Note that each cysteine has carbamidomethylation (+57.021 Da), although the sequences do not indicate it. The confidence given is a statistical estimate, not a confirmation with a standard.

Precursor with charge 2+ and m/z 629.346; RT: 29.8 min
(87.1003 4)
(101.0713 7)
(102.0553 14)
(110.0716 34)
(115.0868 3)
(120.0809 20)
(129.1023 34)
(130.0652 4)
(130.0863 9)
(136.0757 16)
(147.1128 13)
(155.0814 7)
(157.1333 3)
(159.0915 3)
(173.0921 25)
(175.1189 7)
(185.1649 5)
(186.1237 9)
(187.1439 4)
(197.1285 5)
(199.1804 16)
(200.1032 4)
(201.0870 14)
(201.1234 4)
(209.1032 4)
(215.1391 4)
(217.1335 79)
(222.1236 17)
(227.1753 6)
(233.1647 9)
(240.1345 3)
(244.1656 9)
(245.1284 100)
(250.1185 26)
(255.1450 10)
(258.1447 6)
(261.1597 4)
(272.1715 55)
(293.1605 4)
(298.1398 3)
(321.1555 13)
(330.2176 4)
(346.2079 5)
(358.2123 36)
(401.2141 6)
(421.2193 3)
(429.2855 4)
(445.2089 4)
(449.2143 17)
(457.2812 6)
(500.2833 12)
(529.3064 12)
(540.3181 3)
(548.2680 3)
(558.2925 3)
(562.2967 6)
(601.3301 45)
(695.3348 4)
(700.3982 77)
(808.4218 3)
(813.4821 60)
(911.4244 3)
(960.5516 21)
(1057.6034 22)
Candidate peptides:
  AEPFIVTVEPR: firm
PTMs: none
Formula: C58H92N14O17
Calculated mass: 1256.6765 Da
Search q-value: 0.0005
Residues the ladder does not order: A1-E2
Marked peaks: imm. E (102.0553); imm. F (120.0809); a2 (173.0921); y1 (175.1189); b2 (201.0870); internal VT (201.1234); internal PF-CO (217.1335); internal FI-CO (233.1647); internal PF (245.1284); y2-NH3 (255.1450); internal FI (261.1597); y2 (272.1715); b3 (298.1398); internal PFI (358.2123); y3 (401.2141); b4 (445.2089); internal PFIV (457.2812); y4 (500.2833); y9++ (529.3064); b5 (558.2925); y5 (601.3301); y6 (700.3982); y7 (813.4821); y8 (960.5516); y9 (1057.6034)

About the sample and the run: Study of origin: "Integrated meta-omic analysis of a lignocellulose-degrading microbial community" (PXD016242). Conditions of this sample: organism: SEM1b microbial consortium (Ruminiclostridium thermocellum, Coprothermobacter proteolyticus, Methanothermobacter thermautotrophicus and others); material: cells from culture; medium: spruce cellulose medium; time: 13 h. Proteolysis: trypsin. The mass spectrometer used was Q Exactive, with HCD as the fragmentation method.